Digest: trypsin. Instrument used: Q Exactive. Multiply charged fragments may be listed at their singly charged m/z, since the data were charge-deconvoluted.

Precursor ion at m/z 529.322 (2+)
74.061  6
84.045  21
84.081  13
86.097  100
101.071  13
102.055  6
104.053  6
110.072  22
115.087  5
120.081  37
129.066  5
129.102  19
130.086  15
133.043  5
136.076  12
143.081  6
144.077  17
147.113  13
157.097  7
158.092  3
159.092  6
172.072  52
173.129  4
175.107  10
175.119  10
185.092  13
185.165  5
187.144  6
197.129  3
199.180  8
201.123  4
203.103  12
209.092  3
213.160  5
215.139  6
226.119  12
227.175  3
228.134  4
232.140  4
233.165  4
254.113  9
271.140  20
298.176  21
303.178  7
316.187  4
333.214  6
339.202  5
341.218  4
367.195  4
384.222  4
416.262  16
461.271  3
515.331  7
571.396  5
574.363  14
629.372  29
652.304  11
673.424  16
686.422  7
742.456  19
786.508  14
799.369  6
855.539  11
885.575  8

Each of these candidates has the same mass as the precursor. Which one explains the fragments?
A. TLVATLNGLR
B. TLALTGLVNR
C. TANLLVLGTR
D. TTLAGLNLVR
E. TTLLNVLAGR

Result: E, TTLLNVLAGR. The b and y ion matches total 2 for A, 2 for B, 1 for C, 5 for D and 10 for E.

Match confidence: 0.99
Annotation: 74.061 = a1+; 86.097 = imm L/I; 158.092 = y1-NH3+; 175.107 = a2+; 175.119 = y1+; 185.092 = b2-H2O+; 203.103 = b2+; 232.140 = y2+; 298.176 = b3-H2O+; 303.178 = y3+; 316.187 = b3+; 341.218 = internal LLN; 416.262 = y4+; 515.331 = y5+; 629.372 = y6+; 742.456 = y7+; 855.539 = y8+